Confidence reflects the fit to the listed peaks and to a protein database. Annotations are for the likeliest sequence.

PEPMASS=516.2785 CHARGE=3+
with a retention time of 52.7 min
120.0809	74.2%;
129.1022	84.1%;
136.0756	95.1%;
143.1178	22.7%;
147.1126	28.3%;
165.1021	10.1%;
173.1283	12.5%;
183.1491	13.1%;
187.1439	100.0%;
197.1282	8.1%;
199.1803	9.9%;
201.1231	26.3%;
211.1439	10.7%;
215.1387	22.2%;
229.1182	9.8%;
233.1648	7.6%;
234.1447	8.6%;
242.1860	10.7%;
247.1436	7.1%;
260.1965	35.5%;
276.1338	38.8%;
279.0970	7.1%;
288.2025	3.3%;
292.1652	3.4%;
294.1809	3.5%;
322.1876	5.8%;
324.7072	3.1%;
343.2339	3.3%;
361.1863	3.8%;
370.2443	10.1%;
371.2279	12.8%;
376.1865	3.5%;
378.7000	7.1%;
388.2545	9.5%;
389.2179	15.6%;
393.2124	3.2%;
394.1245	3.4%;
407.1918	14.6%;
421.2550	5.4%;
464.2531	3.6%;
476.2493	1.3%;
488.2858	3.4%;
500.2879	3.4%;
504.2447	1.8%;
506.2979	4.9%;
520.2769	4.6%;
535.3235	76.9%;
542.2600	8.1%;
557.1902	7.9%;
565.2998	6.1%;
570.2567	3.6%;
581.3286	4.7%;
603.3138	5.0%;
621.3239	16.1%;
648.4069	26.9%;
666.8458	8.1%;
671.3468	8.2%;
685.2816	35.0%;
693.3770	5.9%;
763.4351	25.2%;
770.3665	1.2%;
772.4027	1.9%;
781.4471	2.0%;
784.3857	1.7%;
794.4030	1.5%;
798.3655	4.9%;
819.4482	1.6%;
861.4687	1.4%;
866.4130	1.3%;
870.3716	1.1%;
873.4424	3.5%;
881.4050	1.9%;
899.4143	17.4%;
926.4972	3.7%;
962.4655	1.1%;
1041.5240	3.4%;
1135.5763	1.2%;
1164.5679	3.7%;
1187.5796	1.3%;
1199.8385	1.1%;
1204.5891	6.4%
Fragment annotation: y(1) +K (147.1126), y(2) +L (260.1965), y(3) +Q (388.2545), y(4) +F (535.3235), y(5) +I (648.4069), y(5)++ (324.7072), y(6) +D (763.4351), y(7) +Y (926.4972), y(8) +D (1041.5240), y(9) +Y (1204.5891), y(10)++ +K (666.8458), b(2) +TI (215.1387), b(3) +K (343.2339), b(4) +Y (506.2979), b(5) +D (621.3239), b(6) +Y (784.3857), b(7) +D (899.4143), y(1)-H2O (129.1022), y(2)-H2O (242.1860), y(3)-H2O (370.2443), y(3)-NH3 (371.2279), b(2)-H2O (197.1282), b(4)-H2O (488.2858), b(5)-H2O (603.3138), b(7)-H2O (881.4050), a(2) (187.1439), int. DI-CO (201.1231), int. DI (229.1182), int. FQ (276.1338), int. YD (279.0970), int. KY (292.1652), int. DIF (376.1865), int. IFQ (389.2179), int. DYD (394.1245), int. KYD (407.1918), int. DIFQ (504.2447), int. IKYD (520.2769), int. YDYD (557.1902), int. KYDY (570.2567), imm. F (120.0809), imm. Y (136.0756)
Leading candidate: TIKYDYDIFQLK (confident)
Backbone bonds with an ion: 10 of 11
Protein's organism: Capra hircus
Precursor neutral mass: 1545.814 Da

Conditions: The analysed material came from Capra hircus. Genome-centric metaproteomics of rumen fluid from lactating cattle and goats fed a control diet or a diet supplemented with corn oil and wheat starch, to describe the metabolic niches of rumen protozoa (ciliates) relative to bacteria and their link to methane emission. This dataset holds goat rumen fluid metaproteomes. The sample: material: rumen fluid. Peptides were produced with trypsin as the protease. What were the spectra measured on? Q Exactive HF.